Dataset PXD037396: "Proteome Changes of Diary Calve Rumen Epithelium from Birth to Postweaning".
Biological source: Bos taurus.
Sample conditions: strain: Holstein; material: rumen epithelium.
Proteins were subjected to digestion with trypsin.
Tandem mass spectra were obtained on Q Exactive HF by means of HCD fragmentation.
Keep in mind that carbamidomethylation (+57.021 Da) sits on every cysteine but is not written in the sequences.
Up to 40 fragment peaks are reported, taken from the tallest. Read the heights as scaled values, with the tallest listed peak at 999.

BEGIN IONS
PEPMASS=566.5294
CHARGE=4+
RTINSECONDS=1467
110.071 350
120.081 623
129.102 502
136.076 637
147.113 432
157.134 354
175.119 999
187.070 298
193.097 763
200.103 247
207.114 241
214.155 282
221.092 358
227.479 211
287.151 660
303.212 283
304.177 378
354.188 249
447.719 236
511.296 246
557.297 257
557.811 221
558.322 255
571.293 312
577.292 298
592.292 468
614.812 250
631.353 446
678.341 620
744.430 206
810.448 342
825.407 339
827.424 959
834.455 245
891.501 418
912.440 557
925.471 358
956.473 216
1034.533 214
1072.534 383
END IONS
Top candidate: KKEEGYGEAAQFDGLEHQVK (good, 90%)
Mods: none | Formula: C99H151N27O34 | Calculated mass: 2262.0917 Da | Share of listed intensity explained: 28% | Bond coverage: 6 of 19 | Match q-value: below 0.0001 | Source protein: protein-arginine deiminase (PADI1, A0AAA9S4I8) | Protein positions: 548-567 | Species: Bos taurus | Order taken from the database: E3-Q11, G14-E16, H17-V19
Peak annotations: 110.07 Imm-H | 120.08 Imm-F | 129.10 b2 2+ | 136.08 Imm-Y | 147.11 y1 | 511.30 y4 | 592.29 y10-NH3 2+ | 810.45 y7 | 925.47 y8 | 1072.53 y9